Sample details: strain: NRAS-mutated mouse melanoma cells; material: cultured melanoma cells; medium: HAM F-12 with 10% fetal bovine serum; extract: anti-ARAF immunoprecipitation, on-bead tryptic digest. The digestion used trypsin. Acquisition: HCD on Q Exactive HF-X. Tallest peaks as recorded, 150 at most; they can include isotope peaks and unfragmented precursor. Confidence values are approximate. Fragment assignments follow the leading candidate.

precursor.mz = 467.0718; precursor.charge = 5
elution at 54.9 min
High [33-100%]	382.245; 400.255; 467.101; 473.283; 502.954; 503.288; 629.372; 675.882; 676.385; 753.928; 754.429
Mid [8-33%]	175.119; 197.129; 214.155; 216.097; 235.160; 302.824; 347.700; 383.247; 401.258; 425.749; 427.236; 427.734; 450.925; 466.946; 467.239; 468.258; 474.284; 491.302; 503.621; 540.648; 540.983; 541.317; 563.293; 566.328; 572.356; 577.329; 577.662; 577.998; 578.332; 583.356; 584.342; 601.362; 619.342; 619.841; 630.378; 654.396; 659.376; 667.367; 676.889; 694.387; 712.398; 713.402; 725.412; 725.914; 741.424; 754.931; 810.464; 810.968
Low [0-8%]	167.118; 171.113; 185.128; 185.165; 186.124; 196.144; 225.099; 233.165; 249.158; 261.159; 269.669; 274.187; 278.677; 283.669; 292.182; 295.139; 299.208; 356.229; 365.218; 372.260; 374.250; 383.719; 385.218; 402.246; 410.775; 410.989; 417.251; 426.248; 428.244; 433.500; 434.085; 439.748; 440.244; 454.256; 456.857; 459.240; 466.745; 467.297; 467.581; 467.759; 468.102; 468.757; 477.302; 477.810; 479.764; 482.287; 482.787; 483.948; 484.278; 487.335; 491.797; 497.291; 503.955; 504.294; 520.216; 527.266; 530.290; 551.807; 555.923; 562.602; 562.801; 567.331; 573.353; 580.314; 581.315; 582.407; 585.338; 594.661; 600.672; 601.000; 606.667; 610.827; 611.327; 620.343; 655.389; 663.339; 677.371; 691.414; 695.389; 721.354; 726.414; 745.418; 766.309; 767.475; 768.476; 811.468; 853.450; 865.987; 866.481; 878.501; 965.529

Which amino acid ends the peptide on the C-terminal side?
The residue is arginine (R).

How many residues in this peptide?
Number of residues: 22.

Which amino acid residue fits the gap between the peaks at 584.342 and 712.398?
Difference 128.056, in line with glutamine (Q) (residue mass 128.059).

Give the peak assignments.
171.113 (internal GL) | 175.119 (y1) | 186.124 (b2) | 216.097 (internal SQ) | 225.099 (internal SH) | 249.158 (b5++) | 274.187 (y2) | 283.669 (b6-H2O++) | 299.208 (b3) | 347.700 (b7-H2O++) | 372.260 (a4) | 382.245 (b4-H2O) | 383.247 (b4-H2O iso1) | 383.719 (y7++) | 385.218 (y3-NH3) | 400.255 (b4) | 401.258 (b4 iso1) | 402.246 (y3) | 427.236 (y8++) | 427.734 (y8++ iso1) | 450.925 (y12+++) | 473.283 (y4) | 474.284 (y4 iso1) | 482.287 (b10-H2O++) | 482.787 (b10-H2O++ iso1) | 483.948 (y13+++) | 484.278 (y13+++ iso1) | 502.954 (y14+++) | 503.288 (y14+++ iso1) | 503.621 (y14+++ iso2) | 503.955 (y14+++ iso3) | 540.648 (y15+++) | 540.983 (y15+++ iso1) | 541.317 (y15+++ iso2) | 562.801 (y10++) | 566.328 (b6-H2O) | 567.331 (b6-H2O iso1) | 572.356 (y5) | 584.342 (b6) | 610.827 (y11-NH3++) | 611.327 (y11-NH3++ iso1) | 619.342 (y11++) | 619.841 (y11++ iso1) | 620.343 (y11++ iso2) | 629.372 (y6) | 630.378 (y6 iso1) | 667.367 (y12-NH3++) | 675.882 (y12++) | 676.385 (y12++ iso1) | 676.889 (y12++ iso2) | 694.387 (b7-H2O) | 695.389 (b7-H2O iso1) | 712.398 (b7) | 713.402 (b7 iso1) | 725.412 (y13++) | 725.914 (y13++ iso1) | 726.414 (y13++ iso2) | 745.418 (y14-NH3++) | 753.928 (y14++) | 754.429 (y14++ iso1) | 754.931 (y14++ iso2) | 810.464 (y15++) | 810.968 (y15++ iso1) | 811.468 (y15++ iso2) | 865.987 (y16-NH3++) | 866.481 (y16-NH3++ iso1)

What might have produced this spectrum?
KGLTPSQIGVILRDSHGVAQVR
P(correct): 0.99
Competing matches: none close

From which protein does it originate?
Small ribosomal subunit protein uS15 (Rps13, P62301), residues 43 to 64.

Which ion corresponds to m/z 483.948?
m/z 483.948 corresponds to y13+++, i.e. the last 13 residues (VILRDSHGVAQVR), charge 3+.

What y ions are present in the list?
y1, y2, y3, y4, y5, y6, y7, y8, y10, y11, y12, y13, y14 and y15.

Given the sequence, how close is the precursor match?
theoretical_mz=467.0709; error=+1.9 ppm.